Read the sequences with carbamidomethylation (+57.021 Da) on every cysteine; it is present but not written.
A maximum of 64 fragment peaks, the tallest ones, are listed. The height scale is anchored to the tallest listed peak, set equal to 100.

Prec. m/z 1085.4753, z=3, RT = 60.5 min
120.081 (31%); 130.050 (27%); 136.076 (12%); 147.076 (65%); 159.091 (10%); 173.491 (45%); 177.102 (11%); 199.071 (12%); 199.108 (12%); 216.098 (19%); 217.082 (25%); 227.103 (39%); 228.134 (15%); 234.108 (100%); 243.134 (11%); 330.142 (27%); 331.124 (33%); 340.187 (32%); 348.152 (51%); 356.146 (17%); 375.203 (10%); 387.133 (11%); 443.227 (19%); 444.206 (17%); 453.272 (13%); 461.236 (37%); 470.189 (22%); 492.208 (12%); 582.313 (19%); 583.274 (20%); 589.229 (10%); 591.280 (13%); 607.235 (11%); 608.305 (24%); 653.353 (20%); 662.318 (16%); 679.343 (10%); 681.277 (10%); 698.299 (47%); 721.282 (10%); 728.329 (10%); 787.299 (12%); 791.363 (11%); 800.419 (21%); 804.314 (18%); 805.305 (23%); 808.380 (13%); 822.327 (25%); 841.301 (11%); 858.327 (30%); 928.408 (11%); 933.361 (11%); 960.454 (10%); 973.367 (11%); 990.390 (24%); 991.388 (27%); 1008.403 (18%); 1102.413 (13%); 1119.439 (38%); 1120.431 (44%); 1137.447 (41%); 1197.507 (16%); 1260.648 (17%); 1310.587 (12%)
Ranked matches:
- GFTDADNTWEPEENLDCPELIEAFLNSQ: 99%
Mods: only the fixed ones
Explained intensity: 82%
Taxon: Homo sapiens
Cleavage: one end was not made by the enzyme
Residues the ladder does not order: G1-A5, P11-C17, P18-I21
Peak assignments: 147.076 y1, 234.108 y2, 348.152 y3, 461.236 y4, 608.305 y5, 679.343 y6, 808.380 y7, 1260.648 y11, 492.208 b5, 607.235 b6, 721.282 b7, 822.327 b8, 1008.403 b9, 1137.447 b10, 130.050 y1-NH3, 216.098 y2-H2O, 217.082 y2-NH3, 330.142 y3-H2O, 331.124 y3-NH3, 443.227 y4-H2O, 444.206 y4-NH3, 591.280 y5-NH3, 662.318 y6-NH3, 791.363 y7-NH3, 589.229 b6-H2O, 804.314 b8-H2O, 805.305 b8-NH3, 990.390 b9-H2O, 991.388 b9-NH3, 1119.439 b10-H2O, 1120.431 b10-NH3, 177.102 a2, 199.108 internal EP-CO, 227.103 internal EP, 228.134 internal NL, 243.134 internal EL, 340.187 internal PEL, 356.146 internal EPE, 375.203 internal FLN, 387.133 internal CPE, 453.272 internal PELI, 470.189 internal PEEN, 582.313 internal PELIE, 583.274 internal PEENL, 653.353 internal PELIEA, 698.299 internal PEENLD, 120.081 imm. F, 159.091 imm. W

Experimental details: The analysed material came from Homo sapiens. Conditions of this sample: strain: SH-SY5Y; material: conditioned culture medium (secretome); genotype: wild type; medium: serum-free RPMI. Digestion of the proteins employed trypsin. Acquisition: HCD on Orbitrap Fusion.